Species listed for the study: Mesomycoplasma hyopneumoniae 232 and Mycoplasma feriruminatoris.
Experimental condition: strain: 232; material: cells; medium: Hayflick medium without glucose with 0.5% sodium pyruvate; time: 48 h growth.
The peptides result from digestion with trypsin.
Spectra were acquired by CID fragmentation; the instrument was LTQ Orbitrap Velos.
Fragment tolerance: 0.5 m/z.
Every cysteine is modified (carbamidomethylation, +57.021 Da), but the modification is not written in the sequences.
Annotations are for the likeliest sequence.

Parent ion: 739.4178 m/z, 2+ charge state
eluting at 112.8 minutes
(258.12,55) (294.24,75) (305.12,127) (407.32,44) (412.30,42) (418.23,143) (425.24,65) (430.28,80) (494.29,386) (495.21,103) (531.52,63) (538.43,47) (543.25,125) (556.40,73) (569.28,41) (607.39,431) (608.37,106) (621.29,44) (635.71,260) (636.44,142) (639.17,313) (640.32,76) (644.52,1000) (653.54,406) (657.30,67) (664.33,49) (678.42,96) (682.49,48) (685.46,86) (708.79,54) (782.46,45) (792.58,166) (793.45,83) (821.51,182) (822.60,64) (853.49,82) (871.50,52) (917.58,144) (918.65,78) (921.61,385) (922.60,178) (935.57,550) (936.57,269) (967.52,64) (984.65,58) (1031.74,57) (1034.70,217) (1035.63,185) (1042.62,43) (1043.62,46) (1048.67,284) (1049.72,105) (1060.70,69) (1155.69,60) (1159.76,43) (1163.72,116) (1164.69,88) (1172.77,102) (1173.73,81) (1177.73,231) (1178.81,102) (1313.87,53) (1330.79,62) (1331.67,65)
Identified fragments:
mz,ion
294.24,y2 +FK
407.32,y3 +L
494.29,y4 +S
607.39,y5 +L
821.51,y7 +TI
935.57,y8 +N
1048.67,y9 +L
1177.73,y10 +E
653.54,y11 2+ +Q
430.28,b4
543.25,b5 +L
657.30,b6 +N
871.50,b8 +TI
984.65,b9 +L
1331.67,b12 +SLF
917.58,y8-H2O
1031.74,y9-NH3
1159.76,y10-H2O
644.52,y11-H2O 2+
412.30,b4-H2O
853.49,b8-H2O
967.52,b9-NH3
1043.62,a10
495.21,y4 iso1
608.37,y5 iso1
822.60,y7 iso1
918.65,y8-H2O iso1
936.57,y8 iso1
1049.72,y9 iso1
1178.81,y10 iso1
Rank 1: TAQELNTILSLFK, probability 99%
Modifications: none | Molecular formula: C67H112N16O21 | Explained intensity: 59% | Bond coverage: 10 of 12 | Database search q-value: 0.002 | Residues whose order the peaks leave open: T1-A2, T7-I8